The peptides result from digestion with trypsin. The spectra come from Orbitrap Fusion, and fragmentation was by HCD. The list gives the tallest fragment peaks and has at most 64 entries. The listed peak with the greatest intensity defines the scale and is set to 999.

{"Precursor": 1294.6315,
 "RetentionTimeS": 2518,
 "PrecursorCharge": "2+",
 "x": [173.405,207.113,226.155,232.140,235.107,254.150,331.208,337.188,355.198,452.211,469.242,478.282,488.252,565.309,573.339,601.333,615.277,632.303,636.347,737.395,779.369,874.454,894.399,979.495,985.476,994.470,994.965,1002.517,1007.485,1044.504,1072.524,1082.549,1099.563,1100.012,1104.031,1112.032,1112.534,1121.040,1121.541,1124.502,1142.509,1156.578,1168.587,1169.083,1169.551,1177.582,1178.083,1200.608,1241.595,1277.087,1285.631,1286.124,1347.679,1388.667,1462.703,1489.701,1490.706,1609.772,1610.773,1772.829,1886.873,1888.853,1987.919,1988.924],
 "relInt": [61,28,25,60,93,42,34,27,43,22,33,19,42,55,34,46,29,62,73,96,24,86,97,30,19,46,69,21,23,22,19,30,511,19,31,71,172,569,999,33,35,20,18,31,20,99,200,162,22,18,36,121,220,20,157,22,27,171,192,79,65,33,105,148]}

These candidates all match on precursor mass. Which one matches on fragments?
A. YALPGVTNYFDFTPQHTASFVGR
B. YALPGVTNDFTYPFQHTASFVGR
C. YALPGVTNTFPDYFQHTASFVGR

Final answer: A, YALPGVTNYFDFTPQHTASFVGR. b and y ions that find a matching peak: 26 for A, 17 for B and 17 for C.

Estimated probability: 0.99
Marked peaks: y2 (232.140), y3 (331.208), y4 (478.282), y5 (565.309), y6 (636.347), y7 (737.395), y8 (874.454), y9 (1002.517), y10 (1099.563), y11 (1200.608), y12 (1347.679), y13 (1462.703), y14 (1609.772), y15 (1772.829), y16 (1886.873), y17 (1987.919), y17²⁺ (994.470), y19²⁺ (1072.524), y20²⁺ (1121.040), y21²⁺ (1177.582), b2 (235.107), b6 (601.333), b9 (979.495), b11 (1241.595), b12 (1388.667), b13 (1489.701), y9-NH3 (985.476), y10-NH3 (1082.549), y20-H2O²⁺ (1112.032), y20-NH3²⁺ (1112.534), y21-H2O²⁺ (1168.587), y21-NH3²⁺ (1169.083), a2 (207.113), a6 (573.339), p-H2O²⁺ (1285.631), p-NH3²⁺ (1286.124), int(PGV) (254.150), int(PGVT) (355.198), int(PGVTN) (469.242), int(PGVTNY) (632.303), y17²⁺ M+1 (994.965), y20²⁺ M+1 (1121.541), y21²⁺ M+1 (1178.083), b13 M+1 (1490.706), y14 M+1 (1610.773), y17 M+1 (1988.924)